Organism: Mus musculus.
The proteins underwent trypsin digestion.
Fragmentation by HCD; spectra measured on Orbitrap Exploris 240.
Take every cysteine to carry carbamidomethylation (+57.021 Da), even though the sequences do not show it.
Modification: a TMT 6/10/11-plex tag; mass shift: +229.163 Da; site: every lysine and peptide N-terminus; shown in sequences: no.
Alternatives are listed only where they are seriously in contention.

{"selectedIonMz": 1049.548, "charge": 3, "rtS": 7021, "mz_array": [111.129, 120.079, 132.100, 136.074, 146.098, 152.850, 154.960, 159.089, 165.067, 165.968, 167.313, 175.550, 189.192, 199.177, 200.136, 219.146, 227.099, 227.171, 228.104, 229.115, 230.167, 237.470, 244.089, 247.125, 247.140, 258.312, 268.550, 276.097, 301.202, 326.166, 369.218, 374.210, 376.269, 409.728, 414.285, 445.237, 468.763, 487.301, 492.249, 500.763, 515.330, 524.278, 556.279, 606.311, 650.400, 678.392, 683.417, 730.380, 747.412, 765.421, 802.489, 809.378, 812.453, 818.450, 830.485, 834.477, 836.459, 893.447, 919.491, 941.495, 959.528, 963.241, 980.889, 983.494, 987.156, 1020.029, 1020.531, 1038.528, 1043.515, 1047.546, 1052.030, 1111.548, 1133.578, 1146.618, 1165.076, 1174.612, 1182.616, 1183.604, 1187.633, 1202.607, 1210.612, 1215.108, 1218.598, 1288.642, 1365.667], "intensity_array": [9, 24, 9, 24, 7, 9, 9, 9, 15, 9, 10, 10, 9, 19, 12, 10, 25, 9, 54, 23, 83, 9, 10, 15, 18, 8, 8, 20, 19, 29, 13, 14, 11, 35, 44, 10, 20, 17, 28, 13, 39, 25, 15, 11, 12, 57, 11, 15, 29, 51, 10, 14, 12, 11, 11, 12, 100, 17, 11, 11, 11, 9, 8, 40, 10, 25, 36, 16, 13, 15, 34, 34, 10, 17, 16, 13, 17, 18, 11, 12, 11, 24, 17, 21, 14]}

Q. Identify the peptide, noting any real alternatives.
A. AITYSAM(ox)QVYNEEKPEVFVIIDI
Confidence: almost certain
Not ruled out: none close

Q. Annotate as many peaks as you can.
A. [(132.100, "y1 +I"), (247.125, "y2 +D"), (301.202, "b1 +A"), (414.285, "b2 +I"), (515.330, "b3 +T"), (678.392, "b4 +Y"), (765.421, "b5 +S"), (836.459, "b6 +A"), (983.494, "b7 +M(ox)"), (1111.548, "b8 +Q"), (1210.612, "b9 +V"), (1052.030, "b14 2+"), (1165.076, "b16 2+ +PE"), (229.115, "y2-H2O"), (747.412, "b5-H2O"), (818.450, "b6-H2O"), (919.491, "b7-CH4SO"), (1047.546, "b8-CH4SO"), (1146.618, "b9-CH4SO"), (1043.515, "b14-NH3 2+"), (650.400, "a4"), (1182.616, "a9"), (326.166, "PEV internal"), (683.417, "KPEV internal"), (730.380, "NEEK internal"), (120.079, "F immonium"), (136.074, "Y immonium"), (230.167, "cleaved tag")]

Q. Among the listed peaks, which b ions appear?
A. b1, b2, b3, b4, b5, b6, b7, b8, b9, b14 and b16.